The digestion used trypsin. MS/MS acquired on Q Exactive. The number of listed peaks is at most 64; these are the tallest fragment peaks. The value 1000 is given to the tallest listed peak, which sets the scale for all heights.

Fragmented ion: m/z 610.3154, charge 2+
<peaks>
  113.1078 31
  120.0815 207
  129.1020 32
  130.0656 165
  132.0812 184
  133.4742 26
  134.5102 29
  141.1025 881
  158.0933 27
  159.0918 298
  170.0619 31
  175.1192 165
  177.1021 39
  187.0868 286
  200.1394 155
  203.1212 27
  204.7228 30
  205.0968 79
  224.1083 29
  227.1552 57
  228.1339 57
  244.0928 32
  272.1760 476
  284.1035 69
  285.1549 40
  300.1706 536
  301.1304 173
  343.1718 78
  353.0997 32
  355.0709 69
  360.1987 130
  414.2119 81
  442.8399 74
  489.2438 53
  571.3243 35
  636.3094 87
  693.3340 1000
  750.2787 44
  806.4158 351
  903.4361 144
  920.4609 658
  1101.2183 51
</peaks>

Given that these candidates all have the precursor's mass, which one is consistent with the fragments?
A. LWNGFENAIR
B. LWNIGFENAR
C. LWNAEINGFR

Best fit: B

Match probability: 99%
Ion assignments: y6 (693.33), y8 (920.46), b2 (300.17), a2 (272.18), y7 (806.42), W immonium (159.09), F immonium (120.08), int WN (301.13), y1 (175.12), int NI-CO (200.14), y8-NH3 (903.44), y3 (360.20), y5 (636.31), b3 (414.21), int GF (205.10), y3-NH3 (343.17), int NI (228.13), y4 (489.24), int NIG (285.15), int GF-CO (177.10), int EN (244.09), y1-NH3 (158.09)